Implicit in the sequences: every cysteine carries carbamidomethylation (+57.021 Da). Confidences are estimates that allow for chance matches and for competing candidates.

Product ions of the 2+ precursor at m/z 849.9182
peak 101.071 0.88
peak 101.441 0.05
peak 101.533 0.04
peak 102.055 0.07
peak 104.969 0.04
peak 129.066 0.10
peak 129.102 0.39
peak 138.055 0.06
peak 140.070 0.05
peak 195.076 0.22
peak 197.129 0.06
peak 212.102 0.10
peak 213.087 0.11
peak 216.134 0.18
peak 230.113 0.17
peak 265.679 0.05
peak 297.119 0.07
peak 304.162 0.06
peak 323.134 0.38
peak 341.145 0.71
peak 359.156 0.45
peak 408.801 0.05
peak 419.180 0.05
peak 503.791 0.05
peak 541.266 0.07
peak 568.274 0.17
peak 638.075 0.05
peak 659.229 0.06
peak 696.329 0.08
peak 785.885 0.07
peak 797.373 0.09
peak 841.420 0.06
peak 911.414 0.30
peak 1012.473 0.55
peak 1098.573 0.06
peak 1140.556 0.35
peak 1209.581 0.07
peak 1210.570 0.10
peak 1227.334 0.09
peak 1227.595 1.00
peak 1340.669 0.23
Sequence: ETQISKTNTQTYRE
Certainty: 99%
Next best: none found
PTMs: none
Monoisotopic mass: 1697.8220 Da
Precursor error: -0.1 ppm
Intensity explained: 74%
Bond coverage: 9 of 13
Measured neutral mass: 1697.822 Da
Labelled peaks: 1227.595 [y10]; 101.071 [Q immonium]; 341.145 [b3-H2O]; 1012.473 [y8]; 359.156 [b3]; 1140.556 [y9]; 911.414 [y7]; 1340.669 [y11]; 216.134 [SK internal]; 568.274 [y4]; 230.113 [TQ internal]; 213.087 [b2-H2O]; 212.102 [TQ-H2O internal]; 1210.570 [y10-NH3]; 797.373 [y6]; 696.329 [y5]; 102.055 [a1]; 1209.581 [y10-H2O]; 541.266 [b5-H2O]; 304.162 [y2]; 841.420 [prec-NH3^2]

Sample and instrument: Material from Homo sapiens was analysed. Method used for fragmentation: HCD.